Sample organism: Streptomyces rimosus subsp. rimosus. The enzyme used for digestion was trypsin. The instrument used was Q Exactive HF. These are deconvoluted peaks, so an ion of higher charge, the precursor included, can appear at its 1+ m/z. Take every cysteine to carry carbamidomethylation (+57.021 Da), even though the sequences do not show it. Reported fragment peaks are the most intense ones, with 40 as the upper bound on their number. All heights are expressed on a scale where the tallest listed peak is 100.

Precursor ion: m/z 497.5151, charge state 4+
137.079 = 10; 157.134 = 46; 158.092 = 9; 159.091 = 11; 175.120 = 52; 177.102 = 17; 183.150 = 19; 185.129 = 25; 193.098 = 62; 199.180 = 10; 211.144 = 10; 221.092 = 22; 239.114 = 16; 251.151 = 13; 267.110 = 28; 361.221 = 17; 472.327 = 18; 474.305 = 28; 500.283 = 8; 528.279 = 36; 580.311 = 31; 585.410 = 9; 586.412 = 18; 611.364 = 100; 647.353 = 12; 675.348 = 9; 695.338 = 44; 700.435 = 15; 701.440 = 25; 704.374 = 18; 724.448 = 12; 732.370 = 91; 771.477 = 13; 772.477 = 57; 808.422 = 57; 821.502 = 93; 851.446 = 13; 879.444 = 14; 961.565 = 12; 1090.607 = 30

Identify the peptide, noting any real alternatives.
LREEFGFEGTPIHISVR (confident, 99%)

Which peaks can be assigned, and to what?
158.092 is y1-NH3+, 175.120 is y1+, 183.150 is int(PI-CO), 211.144 is int(PI), 251.151 is int(IH), 361.221 is y3+, 474.305 is y4+, 500.283 is a4+, 528.279 is b4+, 611.364 is y5+, 647.353 is a5+, 675.348 is b5+, 704.374 is a6+, 724.448 is y6+, 732.370 is b6+, 821.502 is y7+, 851.446 is a7+, 879.444 is b7+, 961.565 is y9-H2O+, 1090.607 is y10-H2O+